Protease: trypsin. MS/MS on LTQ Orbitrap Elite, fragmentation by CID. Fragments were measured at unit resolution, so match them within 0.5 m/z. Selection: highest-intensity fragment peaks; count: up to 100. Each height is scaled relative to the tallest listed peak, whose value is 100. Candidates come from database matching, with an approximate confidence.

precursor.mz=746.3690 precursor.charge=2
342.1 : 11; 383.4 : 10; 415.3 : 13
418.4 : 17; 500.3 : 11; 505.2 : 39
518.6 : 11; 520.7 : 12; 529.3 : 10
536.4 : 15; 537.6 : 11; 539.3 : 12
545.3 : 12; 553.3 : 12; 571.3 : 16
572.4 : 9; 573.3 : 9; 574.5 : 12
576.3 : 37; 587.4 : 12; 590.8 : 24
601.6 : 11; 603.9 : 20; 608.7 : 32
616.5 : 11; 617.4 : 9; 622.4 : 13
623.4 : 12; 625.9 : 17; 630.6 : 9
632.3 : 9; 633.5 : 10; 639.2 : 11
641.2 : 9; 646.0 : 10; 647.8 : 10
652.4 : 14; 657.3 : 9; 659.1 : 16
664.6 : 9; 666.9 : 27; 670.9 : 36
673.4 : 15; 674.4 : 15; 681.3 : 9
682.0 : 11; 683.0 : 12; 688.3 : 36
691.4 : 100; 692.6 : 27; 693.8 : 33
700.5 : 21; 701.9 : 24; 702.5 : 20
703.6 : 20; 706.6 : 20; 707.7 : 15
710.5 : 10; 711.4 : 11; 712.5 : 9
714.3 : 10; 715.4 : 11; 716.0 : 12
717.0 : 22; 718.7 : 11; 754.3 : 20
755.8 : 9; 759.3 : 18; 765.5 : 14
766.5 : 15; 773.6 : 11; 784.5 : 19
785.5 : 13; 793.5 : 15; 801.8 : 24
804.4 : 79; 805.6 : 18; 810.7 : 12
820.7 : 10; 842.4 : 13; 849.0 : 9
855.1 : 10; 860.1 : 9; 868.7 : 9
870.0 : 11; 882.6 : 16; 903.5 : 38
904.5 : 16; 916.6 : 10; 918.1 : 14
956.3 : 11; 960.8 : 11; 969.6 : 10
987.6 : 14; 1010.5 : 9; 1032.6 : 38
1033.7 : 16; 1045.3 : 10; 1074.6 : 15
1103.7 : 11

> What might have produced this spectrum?
STSLAEVLDASNER, probability 99%

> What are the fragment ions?
- y4, 505.2
- y5, 576.3
- y6, 691.4
- y7, 804.4
- y8, 903.5
- y9, 1032.6
- y10, 1103.7
- y11^2, 608.7
- b7, 688.3
- b11, 1074.6
- b6-H2O, 571.3
- y6 13C, 692.6
- y7 13C, 805.6
- y8 13C, 904.5
- y9 13C, 1033.7

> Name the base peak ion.
The peak at m/z 691.4 is the ion y6, which here means the last 6 residues (DASNER), charge 1+.

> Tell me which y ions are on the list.
y4, y5, y6, y7, y8, y9, y10 and y11.

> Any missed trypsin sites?
No, none.

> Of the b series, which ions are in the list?
b7 and b11.